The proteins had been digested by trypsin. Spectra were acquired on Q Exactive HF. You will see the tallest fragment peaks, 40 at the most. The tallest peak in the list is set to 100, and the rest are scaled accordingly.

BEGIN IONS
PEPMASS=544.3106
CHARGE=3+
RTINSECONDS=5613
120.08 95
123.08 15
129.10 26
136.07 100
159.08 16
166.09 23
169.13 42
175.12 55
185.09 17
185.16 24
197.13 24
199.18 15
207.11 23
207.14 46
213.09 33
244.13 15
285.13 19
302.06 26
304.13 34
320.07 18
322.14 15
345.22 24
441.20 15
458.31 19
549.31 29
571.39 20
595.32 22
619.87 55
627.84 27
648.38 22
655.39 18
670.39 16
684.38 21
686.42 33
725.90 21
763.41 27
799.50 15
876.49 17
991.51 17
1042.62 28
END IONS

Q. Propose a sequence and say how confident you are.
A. GTYAPVDKLDLILGR
Probability: 99%
Next best: none close

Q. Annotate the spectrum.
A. imm Y (136.07); b2 (159.08); y1 (175.12); b3-H2O (304.13); b3 (322.14); y3 (345.22); y4 (458.31); y5 (571.39); y11++ (619.87); y12++ (655.39); y6 (686.42); y7 (799.50); y9 (1042.62)

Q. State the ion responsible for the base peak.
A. The ion imm Y accounts for m/z 136.07: the immonium ion of tyrosine.